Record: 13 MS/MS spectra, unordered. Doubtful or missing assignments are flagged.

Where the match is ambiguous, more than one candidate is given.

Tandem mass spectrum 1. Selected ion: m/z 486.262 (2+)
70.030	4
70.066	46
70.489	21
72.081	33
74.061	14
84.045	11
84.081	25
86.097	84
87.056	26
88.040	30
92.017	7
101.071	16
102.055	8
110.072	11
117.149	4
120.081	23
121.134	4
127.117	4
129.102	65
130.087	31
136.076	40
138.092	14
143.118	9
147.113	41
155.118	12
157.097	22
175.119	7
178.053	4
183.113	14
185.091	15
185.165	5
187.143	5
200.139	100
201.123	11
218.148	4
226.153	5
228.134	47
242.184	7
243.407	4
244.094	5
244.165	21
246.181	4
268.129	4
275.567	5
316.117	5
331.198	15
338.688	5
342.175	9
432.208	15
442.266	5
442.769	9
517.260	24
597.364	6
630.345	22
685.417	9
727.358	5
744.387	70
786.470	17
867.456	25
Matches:
- NLNIADSPK (very strong)
Theoretical neutral mass: 970.5084 Da
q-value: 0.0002
Residues the ladder does not order: N1-L2, A5-D6
Assignments:
70.066 immonium P
84.081 immonium K-NH3
86.097 immonium L/I
87.056 a1
88.040 immonium D
129.102 y1-H2O
130.087 y1-NH3
147.113 y1
157.097 internal-SP-CO
185.091 internal-SP
200.139 a2
226.153 y2-H2O
228.134 b2
244.165 y2
331.198 y3
342.175 b3
517.260 y5
630.345 y6
727.358 y7-NH3
744.387 y7

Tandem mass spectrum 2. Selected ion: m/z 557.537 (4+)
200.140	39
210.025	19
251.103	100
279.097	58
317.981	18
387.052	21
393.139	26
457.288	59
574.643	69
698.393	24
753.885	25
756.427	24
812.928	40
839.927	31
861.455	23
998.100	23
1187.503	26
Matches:
- DYNIPTQNFLGHADIAPGRK (strong)
Theoretical neutral mass: 2226.1182 Da
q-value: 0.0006
Residues the ladder does not order: D1-Y2, T6-A13, D14-A16, P17-K20
Assignments:
251.103 a2
279.097 b2
393.139 b3
457.288 y4
574.643 y16+++
753.885 y14-NH3++
756.427 y7
812.928 y15++
861.455 y16++

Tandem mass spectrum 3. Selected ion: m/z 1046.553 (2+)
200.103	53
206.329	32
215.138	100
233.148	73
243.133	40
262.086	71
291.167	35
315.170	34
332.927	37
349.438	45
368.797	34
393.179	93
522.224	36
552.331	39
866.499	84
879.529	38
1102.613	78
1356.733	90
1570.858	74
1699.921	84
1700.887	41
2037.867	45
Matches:
- AQKPVLELGSGIYTIEC(+57.02)TI (strong)
Theoretical neutral mass: 2091.0922 Da
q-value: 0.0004
Residues the ladder does not order: A1-Q2, K3-L8, G9-Y13, T14-I15, T18-I19
Assignments:
200.103 b2
215.138 y2-H2O
233.148 y2
243.133 internal-LE
262.086 internal-C(+57.02)T
393.179 y3
522.224 y4
879.529 b8
1356.733 b13
1570.858 b15
1699.921 b16

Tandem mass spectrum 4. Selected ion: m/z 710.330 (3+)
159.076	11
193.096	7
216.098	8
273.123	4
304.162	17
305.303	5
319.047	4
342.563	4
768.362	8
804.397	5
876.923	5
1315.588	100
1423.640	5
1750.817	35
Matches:
- SAGYSGAISSSNVNKTEGDER (strong)
Theoretical neutral mass: 2127.9669 Da
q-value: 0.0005
Residues the ladder does not order: S1-A2, S5-A7, I8-D19, E20-R21
Assignments:
159.076 b2
216.098 b3
304.162 y2
768.362 y14++
1750.817 y17

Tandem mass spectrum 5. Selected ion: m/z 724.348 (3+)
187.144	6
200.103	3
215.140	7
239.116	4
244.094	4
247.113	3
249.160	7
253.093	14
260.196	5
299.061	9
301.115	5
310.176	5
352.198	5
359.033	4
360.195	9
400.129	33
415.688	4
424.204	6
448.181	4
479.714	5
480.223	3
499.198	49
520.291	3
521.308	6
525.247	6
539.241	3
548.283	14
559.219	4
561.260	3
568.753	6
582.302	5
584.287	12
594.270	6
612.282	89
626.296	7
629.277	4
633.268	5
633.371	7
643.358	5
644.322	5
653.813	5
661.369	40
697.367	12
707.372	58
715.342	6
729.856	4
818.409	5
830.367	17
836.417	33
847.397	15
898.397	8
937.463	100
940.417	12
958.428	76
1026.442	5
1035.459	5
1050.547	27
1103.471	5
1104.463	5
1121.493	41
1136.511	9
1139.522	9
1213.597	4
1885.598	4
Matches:
- ITHTFDDQYLTEGENFLK (very strong)
Theoretical neutral mass: 2170.0219 Da
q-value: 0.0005
Residues the ladder does not order: I1-T2, T4-D6, G13-E14, N15-F16, L17-K18
Assignments:
187.144 a2
215.140 b2
239.116 internal-TH
244.094 internal-DQ
260.196 y2
301.115 internal-GEN
352.198 b3
415.688 b7++
448.181 internal-GENF
479.714 b8++
521.308 y4
582.302 b5-H2O
707.372 y6
715.342 b6
818.409 y7-H2O
830.367 b7
836.417 y7
937.463 y8
940.417 b8-H2O
958.428 b8
1050.547 y9
1103.471 b9-H2O
1104.463 b9-NH3
1121.493 b9

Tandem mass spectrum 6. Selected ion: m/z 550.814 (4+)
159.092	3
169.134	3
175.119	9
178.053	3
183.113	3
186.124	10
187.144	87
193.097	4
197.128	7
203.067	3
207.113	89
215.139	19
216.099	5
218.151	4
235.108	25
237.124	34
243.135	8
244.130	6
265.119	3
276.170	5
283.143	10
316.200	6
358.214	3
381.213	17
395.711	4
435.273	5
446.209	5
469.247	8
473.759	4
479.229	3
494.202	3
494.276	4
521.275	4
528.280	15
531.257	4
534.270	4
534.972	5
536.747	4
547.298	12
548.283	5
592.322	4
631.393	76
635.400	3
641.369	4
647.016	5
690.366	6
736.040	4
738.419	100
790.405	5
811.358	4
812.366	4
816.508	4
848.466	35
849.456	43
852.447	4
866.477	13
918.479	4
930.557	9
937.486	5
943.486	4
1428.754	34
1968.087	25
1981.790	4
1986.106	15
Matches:
- TIETNEDKILLNGKPVFLR (strong)
Theoretical neutral mass: 2199.2263 Da
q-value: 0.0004
Residues the ladder does not order: T1-I2, E3-K8, G13-K14, P15-V16, F17-L18
Assignments:
175.119 y1
187.144 a2
197.128 b2-H2O
215.139 b2
316.200 y5++
435.273 y3
631.393 y5
635.400 y11++
816.508 y7
930.557 y8
1968.087 y17-H2O
1986.106 y17

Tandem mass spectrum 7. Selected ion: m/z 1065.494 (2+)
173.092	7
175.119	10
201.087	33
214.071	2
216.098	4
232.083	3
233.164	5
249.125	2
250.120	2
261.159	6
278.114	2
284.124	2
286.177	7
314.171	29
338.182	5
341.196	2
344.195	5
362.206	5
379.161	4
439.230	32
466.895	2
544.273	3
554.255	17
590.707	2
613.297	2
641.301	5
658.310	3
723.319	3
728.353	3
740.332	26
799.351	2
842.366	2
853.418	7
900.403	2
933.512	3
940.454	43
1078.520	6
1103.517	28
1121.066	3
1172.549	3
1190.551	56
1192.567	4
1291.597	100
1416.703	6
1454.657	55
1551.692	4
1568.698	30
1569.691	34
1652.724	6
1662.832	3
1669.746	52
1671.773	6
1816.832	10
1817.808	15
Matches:
- AEIFTNYTSYSLWDTYR (very strong)
Theoretical neutral mass: 2128.9742 Da
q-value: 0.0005
Residues the ladder does not order: A1-E2, T8-S9, Y10-S11
Assignments:
173.092 a2
175.119 y1
201.087 b2
216.098 internal-TN
233.164 internal-IF-CO
249.125 internal-FT
250.120 internal-NY-CO
261.159 internal-IF
278.114 internal-NY
286.177 a3
314.171 b3
338.182 y2
344.195 internal-IFT-H2O
362.206 internal-IFT
379.161 internal-TNY
439.230 y3
544.273 b5-H2O
554.255 y4
740.332 y5
853.418 y6
900.403 y14-NH3++
1103.517 y8
1291.597 y10
1454.657 y11
1551.692 y12-NH3
1568.698 y12
1569.691 y12 M+1
1652.724 y13-NH3
1669.746 y13
1816.832 y14

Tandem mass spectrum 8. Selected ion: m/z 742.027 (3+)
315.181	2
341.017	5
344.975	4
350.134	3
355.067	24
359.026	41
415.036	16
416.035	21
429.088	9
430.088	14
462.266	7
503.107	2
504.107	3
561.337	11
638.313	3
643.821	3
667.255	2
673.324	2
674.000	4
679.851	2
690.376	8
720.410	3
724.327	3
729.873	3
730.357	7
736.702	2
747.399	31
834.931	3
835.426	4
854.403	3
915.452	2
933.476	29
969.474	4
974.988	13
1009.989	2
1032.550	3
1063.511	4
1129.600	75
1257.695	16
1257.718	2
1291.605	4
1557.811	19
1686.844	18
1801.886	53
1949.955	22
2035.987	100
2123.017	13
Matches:
- TSSFDENWKPVWGEVSSIR (very strong)
Theoretical neutral mass: 2223.0596 Da
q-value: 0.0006
Residues the ladder does not order: N7-W8, S16-R19
Assignments:
315.181 internal-WK
350.134 internal-SFD
462.266 y4
561.337 y5
667.255 b6
690.376 y6
747.399 y7
834.931 y14-H2O++
835.426 y14-NH3++
933.476 y8
974.988 y16++
1009.989 y17-NH3++
1032.550 y9
1129.600 y10
1257.695 y11
1291.605 b11
1557.811 y13
1686.844 y14
1801.886 y15
2035.987 y17
2123.017 y18

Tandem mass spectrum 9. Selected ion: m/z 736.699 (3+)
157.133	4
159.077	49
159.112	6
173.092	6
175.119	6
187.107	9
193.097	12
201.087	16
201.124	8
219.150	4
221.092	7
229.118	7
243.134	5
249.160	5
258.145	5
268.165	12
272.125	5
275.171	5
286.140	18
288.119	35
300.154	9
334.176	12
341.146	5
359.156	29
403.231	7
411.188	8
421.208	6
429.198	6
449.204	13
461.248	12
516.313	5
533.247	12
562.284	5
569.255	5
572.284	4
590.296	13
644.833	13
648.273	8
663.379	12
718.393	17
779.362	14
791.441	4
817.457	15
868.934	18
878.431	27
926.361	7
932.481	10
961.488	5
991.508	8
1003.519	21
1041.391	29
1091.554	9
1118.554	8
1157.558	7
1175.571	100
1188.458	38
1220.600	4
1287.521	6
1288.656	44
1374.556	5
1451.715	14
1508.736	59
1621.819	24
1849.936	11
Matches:
- SAEALDLGYLGDADVKEWQK (very strong)
Theoretical neutral mass: 2207.0746 Da
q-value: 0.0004
Residues the ladder does not order: S1-A2, Q19-K20
Assignments:
159.077 b2
173.092 internal-AE-CO
193.097 internal-GY-CO
201.087 internal-AE
201.124 internal-LD-CO
221.092 internal-GY
229.118 internal-LD
258.145 y2-NH3
272.125 internal-AEA
275.171 y2
286.140 internal-DLG
288.119 b3
300.154 internal-ALD
334.176 internal-LGY
341.146 b4-H2O
359.156 b4
429.198 internal-EALD
449.204 internal-DLGY
461.248 y3
569.255 b6-H2O
572.284 y4-H2O
590.296 y4
644.833 y11++
718.393 y5
817.457 y6
868.934 y15++
932.481 y7
1003.519 y8
1118.554 y9
1157.558 y10-H2O
1175.571 y10
1288.656 y11
1451.715 y12
1508.736 y13
1621.819 y14
1849.936 y16

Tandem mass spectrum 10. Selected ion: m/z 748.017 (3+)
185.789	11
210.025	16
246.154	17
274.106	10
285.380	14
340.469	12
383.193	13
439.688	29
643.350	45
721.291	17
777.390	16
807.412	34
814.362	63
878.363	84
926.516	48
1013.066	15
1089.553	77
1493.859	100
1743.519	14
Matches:
- VFYHLFPNAFQPGSEM(+15.99)DAR (weak)
Assignments:
246.154 y2
439.688 y8++
807.412 b6
814.362 y8-CH4SO
878.363 y8
1089.553 b9

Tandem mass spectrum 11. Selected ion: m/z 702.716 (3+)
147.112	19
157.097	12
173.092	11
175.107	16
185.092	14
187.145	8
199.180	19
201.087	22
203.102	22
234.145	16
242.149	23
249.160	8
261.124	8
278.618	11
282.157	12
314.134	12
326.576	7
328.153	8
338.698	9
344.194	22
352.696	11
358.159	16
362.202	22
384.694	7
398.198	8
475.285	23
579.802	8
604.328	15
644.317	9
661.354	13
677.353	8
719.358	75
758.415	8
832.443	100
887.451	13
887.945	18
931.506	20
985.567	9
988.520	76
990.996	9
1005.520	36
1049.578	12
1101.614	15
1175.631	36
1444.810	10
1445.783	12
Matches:
- TTETTKPFVLGVIDEIQSK (very strong)
Theoretical neutral mass: 2105.1256 Da
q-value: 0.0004
Residues the ladder does not order: E3-K6, P7-V9
Assignments:
147.112 y1
157.097 internal-GV
173.092 y3-NH3++
175.107 a2
185.092 b2-H2O
203.102 b2
234.145 y2
242.149 internal-IQ
314.134 b3-H2O
344.194 y3-H2O
358.159 internal-IDE
362.202 y3
475.285 y4
579.802 b11-NH3++
604.328 y5
644.317 b6-H2O
719.358 y6
832.443 y7
931.506 y8
988.520 y9
1005.520 b9
1101.614 y10
1175.631 b11
1444.810 y13

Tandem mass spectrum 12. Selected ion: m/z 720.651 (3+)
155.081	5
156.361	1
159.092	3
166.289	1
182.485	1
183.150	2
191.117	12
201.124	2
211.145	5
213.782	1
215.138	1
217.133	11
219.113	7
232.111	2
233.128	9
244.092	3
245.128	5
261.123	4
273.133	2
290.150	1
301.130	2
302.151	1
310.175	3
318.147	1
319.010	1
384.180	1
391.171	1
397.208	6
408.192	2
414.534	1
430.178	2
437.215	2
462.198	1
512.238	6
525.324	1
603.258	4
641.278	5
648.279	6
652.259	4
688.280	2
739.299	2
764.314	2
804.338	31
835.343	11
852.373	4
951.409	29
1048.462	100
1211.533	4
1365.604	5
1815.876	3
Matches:
- AFENWFGPYPFYEDSYK (very strong)
Theoretical neutral mass: 2158.9313 Da
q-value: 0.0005
Residues the ladder does not order: A1-F2, E3-N4, Y16-K17
Assignments:
155.081 internal-GP
159.092 immonium W
191.117 a2
217.133 internal-PF-CO
219.113 b2
233.128 internal-PY-CO
244.092 internal-EN
245.128 internal-PF
261.123 internal-PY
273.133 internal-NW-CO
301.130 internal-NW
302.151 internal-FGP
310.175 y2
318.147 internal-GPY
397.208 y3
408.192 internal-YPF
462.198 b4
512.238 y4
641.278 y5
648.279 b5
652.259 internal-PFYED
804.338 y6
835.343 b7-NH3
852.373 b7
951.409 y7
1048.462 y8
1211.533 y9
1365.604 y11

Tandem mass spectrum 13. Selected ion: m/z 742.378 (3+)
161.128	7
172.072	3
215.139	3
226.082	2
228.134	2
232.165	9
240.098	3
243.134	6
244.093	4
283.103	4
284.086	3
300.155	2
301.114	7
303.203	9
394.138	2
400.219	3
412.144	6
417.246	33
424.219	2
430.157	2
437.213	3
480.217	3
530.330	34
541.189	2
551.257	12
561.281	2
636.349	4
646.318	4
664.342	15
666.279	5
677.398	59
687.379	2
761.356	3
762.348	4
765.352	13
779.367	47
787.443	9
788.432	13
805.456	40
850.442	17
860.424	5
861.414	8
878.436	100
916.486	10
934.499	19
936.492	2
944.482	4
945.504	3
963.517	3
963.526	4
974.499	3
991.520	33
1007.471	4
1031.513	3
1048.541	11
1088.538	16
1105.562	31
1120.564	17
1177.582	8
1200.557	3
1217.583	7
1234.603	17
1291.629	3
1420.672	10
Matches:
- SVKNSSFADIQNSSIKGWEK (weak)
Assignments:
646.318 b12++
916.486 y8-H2O
934.499 y8
1031.513 b10-H2O
1048.541 y9
1177.582 b11
1291.629 b12

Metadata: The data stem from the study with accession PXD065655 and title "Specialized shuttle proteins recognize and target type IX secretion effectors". Sample species: Flavobacterium johnsoniae. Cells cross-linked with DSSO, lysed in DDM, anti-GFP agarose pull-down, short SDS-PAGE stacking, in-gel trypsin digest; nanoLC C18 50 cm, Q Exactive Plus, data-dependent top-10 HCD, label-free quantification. Digestion: trypsin. The data come from Q Exactive Plus. Note that fragments of known charge are reported as if singly charged.